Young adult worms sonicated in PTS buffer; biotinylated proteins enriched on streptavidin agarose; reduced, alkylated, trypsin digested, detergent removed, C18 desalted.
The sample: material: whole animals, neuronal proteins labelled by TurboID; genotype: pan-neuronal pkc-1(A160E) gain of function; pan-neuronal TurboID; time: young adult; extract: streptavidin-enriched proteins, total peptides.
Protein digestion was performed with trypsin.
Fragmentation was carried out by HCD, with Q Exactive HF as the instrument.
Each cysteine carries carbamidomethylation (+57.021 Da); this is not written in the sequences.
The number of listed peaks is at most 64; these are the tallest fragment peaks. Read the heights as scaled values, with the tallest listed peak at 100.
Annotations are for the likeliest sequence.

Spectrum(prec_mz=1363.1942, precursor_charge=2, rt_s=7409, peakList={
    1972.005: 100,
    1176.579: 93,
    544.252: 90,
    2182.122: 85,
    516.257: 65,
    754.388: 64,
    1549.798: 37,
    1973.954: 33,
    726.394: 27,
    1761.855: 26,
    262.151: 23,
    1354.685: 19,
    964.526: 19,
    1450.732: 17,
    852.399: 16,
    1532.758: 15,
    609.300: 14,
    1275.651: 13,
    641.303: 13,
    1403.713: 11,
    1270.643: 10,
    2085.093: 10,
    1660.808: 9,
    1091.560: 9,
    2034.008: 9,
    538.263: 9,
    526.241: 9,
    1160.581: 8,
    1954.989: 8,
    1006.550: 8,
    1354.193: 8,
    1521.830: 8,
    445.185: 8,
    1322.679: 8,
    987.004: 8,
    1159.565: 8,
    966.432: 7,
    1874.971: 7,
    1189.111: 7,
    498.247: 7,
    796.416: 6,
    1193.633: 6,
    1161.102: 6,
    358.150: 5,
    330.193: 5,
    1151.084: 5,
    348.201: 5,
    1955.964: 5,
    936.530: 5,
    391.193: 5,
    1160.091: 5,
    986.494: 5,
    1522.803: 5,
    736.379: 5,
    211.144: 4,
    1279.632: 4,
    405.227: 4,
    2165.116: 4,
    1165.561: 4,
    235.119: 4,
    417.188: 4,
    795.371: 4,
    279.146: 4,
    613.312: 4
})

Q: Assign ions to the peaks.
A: 211.144 int PL; 235.119 int HP; 262.151 y2; 348.201 int HPL; 358.150 int YGH; 391.193 y3; 405.227 int GHPL; 445.185 int SYGH; 516.257 a5; 526.241 b5-H2O; 538.263 y4; 544.252 b5; 609.300 y5; 613.312 a6; 641.303 b6; 726.394 a7; 736.379 b7-H2O; 754.388 b7; 795.371 y6; 852.399 y7; 936.530 a9; 964.526 b9; 966.432 y8; 986.494 y17++; 987.004 y17++ iso1; 1091.560 y19++; 1151.084 y20-H2O++; 1159.565 y10-NH3; 1160.091 y20++; 1176.579 y10; 1193.633 b11; 1275.651 y11; 1322.679 b12; 1354.193 p-H2O++; 1354.685 p-NH3++; 1403.713 y12; 1450.732 b13; 1532.758 y13; 1549.798 b14; 1660.808 y14; 1761.855 y15; 1972.005 y17; 2085.093 y18; 2165.116 y19-NH3; 2182.122 y19

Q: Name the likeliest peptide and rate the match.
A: VSYGHPLPITQEQVPLNGWAFESR, probability 99%

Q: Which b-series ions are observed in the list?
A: b5, b6, b7, b9, b11, b12, b13 and b14.

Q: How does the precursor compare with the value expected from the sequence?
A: The error is +2.9 ppm relative to the theoretical m/z of 1363.1903.

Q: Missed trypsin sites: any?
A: It has none.